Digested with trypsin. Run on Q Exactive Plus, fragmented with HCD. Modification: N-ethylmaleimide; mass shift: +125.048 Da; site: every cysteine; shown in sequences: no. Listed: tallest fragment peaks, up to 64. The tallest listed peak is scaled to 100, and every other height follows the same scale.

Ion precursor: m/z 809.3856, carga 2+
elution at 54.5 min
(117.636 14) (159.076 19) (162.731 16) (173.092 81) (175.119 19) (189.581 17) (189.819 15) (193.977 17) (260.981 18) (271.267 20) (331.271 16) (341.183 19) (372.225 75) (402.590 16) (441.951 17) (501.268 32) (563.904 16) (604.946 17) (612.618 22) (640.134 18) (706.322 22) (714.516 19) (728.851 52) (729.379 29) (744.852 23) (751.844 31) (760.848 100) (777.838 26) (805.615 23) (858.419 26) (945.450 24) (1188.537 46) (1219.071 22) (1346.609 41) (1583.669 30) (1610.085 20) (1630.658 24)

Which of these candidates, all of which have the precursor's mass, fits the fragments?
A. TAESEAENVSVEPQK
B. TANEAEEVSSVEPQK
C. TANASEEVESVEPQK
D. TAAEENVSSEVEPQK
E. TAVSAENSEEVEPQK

Answer: E, TAVSAENSEEVEPQK.

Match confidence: 99%
Peak assignments: 173.092 b2, 341.183 b4-H2O, 372.225 y3, 501.268 y4, 729.379 y6, 858.419 y7, 945.450 y8, 1188.537 y10, 1346.609 y12